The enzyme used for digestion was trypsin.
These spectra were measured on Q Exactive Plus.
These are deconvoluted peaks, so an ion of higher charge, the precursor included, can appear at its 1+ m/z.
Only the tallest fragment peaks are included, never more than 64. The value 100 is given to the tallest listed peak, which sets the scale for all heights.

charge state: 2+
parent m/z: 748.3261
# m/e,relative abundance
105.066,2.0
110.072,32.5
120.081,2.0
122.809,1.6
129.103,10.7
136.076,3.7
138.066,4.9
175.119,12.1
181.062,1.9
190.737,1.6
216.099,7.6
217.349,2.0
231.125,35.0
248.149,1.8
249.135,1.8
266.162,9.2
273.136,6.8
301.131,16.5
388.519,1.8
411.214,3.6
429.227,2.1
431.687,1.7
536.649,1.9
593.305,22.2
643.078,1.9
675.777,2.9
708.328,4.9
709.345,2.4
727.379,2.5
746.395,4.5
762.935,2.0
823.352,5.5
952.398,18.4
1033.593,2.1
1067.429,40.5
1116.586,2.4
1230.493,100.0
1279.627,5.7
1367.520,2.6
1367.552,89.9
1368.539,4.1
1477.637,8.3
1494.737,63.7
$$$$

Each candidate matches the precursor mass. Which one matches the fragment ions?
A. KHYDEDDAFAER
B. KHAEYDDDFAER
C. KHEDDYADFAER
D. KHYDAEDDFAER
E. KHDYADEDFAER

Option A. Looking at matched b and y ions, we get 10 for A, 4 for B, 5 for C, 7 for D and 5 for E.

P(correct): 99%
Peak annotations: 1230.493 [y10], 1367.552 [y11], 1067.429 [y9], 110.072 [imm H], 593.305 [y5], 952.398 [y8], 301.131 [internal HY], 175.119 [y1], 266.162 [b2], 273.136 [internal HY-CO], 823.352 [y7], 708.328 [y6], 136.076 [imm Y], 411.214 [b3-H2O], 429.227 [b3], 120.081 [imm F], 249.135 [b2-NH3], 248.149 [b2-H2O]